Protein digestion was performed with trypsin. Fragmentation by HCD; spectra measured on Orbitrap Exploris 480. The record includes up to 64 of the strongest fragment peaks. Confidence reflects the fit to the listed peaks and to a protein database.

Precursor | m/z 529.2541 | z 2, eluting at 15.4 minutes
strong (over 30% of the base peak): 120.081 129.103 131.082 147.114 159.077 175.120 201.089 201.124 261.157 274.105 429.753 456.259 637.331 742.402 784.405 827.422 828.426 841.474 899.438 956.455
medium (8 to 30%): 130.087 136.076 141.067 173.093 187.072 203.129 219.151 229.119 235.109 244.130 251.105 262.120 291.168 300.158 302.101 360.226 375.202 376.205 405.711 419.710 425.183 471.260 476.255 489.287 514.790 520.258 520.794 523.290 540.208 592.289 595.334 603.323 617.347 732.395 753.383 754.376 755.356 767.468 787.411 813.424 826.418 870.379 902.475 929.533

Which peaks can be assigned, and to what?
y1 at 147.114, y2 at 261.157, y3 at 360.226, y4 at 523.290, y5 at 637.331, y6 at 784.405, y7 at 899.438, y8 at 956.455, b2 at 159.077, b3 at 274.105, y1-H2O at 129.103, y1-NH3 at 130.087, y2-NH3 at 244.130, b2-H2O at 141.067, a2 at 131.082, int FNY at 425.183, int DFNY at 540.208, imm(F) at 120.081, imm(Y) at 136.076

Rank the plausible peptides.
  TGDFNYVNK | 99%

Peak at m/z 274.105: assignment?
The ion at m/z 274.105 is b3, corresponding to the first 3 residues (TGD), charge 1+.

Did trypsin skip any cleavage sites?
No.

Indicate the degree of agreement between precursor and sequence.
Against the calculated m/z of 529.2511, the error is +5.7 ppm.

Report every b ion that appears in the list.
b2 and b3.